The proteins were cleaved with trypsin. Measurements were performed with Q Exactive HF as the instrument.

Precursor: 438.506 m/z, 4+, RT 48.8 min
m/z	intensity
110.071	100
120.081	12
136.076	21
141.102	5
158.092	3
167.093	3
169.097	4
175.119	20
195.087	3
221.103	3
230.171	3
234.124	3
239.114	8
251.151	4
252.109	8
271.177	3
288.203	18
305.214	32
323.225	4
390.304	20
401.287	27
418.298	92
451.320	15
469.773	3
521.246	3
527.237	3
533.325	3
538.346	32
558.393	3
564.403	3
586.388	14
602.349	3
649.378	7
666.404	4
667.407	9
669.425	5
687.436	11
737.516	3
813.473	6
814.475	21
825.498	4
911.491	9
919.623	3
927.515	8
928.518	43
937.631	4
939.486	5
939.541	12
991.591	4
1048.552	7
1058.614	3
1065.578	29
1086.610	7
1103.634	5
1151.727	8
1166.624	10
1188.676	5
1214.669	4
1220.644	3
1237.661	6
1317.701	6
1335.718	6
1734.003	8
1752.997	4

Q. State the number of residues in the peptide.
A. Its length is 12 residues.

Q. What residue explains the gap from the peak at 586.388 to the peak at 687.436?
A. Here the gap is 101.048, a match for threonine (T) with its residue mass of 101.048.

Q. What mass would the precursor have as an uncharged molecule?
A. That works out to 1749.995 Da: (m/z − 1.00728) × 4.

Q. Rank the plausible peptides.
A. [TMTpro]-LPATHNFQHLLR
Posterior probability: 99%

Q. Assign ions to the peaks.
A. 110.071 is immonium H; 120.081 is immonium F; 141.102 is internal PA-CO; 158.092 is y1-NH3; 169.097 is internal PA; 175.119 is y1; 221.103 is internal TH-H2O; 239.114 is internal TH; 251.151 is internal HL; 252.109 is internal HN; 271.177 is y2-NH3; 288.203 is y2; 305.214 is tag ion; 390.304 is a1; 401.287 is y3; 418.298 is b1; 469.773 is b6(2+); 521.246 is internal PATHN; 527.237 is internal HNFQ; 538.346 is y4; 558.393 is a3; 586.388 is b3; 649.378 is y5-NH3; 666.404 is y5; 669.425 is b4-H2O; 687.436 is b4; 813.473 is y6; 927.515 is y7

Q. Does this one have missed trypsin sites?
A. Missed cleavages: none.

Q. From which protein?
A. Ras and Rab interactor 1 (Rin1, P97680), residues 618 to 629.

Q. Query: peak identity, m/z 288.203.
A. The ion y2 gives the peak at m/z 288.203; it corresponds to the last 2 residues (LR), charge 1+.

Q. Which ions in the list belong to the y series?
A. y1, y2, y3, y4, y5, y6 and y7.